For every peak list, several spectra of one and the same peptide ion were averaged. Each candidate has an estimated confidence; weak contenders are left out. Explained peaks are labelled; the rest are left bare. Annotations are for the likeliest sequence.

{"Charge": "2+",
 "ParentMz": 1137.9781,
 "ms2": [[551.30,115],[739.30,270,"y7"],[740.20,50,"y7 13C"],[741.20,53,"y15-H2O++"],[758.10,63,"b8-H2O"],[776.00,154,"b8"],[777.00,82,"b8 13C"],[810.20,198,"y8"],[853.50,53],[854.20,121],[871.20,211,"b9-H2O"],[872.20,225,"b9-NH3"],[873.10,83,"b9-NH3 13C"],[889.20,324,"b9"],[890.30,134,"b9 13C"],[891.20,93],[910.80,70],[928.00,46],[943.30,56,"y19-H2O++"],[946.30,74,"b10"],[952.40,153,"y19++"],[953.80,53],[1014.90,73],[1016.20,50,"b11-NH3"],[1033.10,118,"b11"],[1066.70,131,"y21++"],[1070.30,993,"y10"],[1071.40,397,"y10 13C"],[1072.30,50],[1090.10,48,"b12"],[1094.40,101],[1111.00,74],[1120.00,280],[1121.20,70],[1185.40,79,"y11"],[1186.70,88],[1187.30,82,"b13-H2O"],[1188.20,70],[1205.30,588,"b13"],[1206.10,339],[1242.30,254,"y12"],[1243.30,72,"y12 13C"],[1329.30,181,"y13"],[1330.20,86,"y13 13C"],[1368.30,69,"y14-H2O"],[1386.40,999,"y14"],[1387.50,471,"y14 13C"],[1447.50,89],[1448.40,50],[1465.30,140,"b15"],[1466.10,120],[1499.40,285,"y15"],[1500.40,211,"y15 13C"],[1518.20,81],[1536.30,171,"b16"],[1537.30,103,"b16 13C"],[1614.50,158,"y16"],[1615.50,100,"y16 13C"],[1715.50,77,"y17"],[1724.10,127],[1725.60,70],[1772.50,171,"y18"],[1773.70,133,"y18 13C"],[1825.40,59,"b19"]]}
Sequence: AANDMGTDIGSGDPYAGMTSDTK
ID confidence: confident
Modified residues: none; Elemental formula: C91H143N25O39S2; Calculated mass: 2273.9416 Da; Explained intensity: 79%

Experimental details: organism=Schizosaccharomyces pombe. The technique used to fragment the peptides was CID. Expect fragment mass errors of up to 0.5 m/z.